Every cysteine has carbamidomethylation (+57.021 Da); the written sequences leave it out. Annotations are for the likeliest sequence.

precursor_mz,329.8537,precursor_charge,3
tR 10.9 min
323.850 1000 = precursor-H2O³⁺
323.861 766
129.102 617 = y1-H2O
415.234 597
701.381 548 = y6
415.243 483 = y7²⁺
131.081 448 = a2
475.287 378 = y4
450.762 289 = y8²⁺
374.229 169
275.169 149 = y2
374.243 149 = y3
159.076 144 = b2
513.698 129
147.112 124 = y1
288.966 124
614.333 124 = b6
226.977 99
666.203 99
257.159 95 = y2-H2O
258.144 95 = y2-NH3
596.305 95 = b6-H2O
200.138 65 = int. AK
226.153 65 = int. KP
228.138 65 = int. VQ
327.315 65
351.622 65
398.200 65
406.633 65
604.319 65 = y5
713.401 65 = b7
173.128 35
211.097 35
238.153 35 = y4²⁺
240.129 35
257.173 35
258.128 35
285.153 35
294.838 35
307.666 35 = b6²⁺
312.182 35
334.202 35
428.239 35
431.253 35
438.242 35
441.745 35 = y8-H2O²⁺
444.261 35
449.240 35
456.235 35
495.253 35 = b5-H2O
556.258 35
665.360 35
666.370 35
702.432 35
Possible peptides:
1) SAKPETVQK - 99%
Modified residues: none
Elemental formula: C42H74N12O15
Matched intensity: 64%
Bonds covered: 8 of 8
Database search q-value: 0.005

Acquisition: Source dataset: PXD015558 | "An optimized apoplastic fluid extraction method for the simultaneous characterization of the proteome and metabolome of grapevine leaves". The biological source of the sample is Vitis vinifera. Experimental condition: material: leaf apoplastic fluid; extract: apoplastic proteins, methanol/ammonium acetate precipitated, in-gel trypsin digest. Proteolysis: trypsin. Run on TripleTOF 6600.